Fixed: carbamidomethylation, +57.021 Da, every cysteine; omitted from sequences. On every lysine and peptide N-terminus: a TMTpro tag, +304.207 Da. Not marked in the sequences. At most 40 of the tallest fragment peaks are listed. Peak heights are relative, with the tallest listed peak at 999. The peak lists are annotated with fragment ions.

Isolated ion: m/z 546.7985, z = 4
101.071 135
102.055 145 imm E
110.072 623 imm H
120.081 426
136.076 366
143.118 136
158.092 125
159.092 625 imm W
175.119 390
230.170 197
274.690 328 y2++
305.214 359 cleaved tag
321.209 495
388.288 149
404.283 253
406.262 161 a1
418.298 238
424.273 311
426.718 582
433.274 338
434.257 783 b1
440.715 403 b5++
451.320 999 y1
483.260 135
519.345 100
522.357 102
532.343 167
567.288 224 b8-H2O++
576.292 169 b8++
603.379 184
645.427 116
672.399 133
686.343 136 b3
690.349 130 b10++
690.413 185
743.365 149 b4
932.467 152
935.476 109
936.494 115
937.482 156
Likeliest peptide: EHN(deam)GHITGIDWAPK
How sure: near certain
Next best: none in contention
Elemental formula: C86[13C]14H152N22[15N]4O28
Matched intensity: 47%
Backbone bonds with an ion: 8 of 13
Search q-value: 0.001
Source protein: Actin-related protein 2/3 complex subunit 1A (ARPC1A, Q92747)
Organism: Homo sapiens
Order not fixed by the main ion series: H2-N3, I6-G8, I9-D10, W11-A12

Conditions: This sample is of Homo sapiens origin. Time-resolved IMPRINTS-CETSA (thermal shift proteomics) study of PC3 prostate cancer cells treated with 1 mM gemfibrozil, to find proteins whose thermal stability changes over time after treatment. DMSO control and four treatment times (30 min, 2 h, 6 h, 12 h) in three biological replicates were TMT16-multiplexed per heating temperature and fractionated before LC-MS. Sample conditions: strain: PC3; fraction: 8. Cleaved with trypsin. Acquired on Q Exactive with HCD.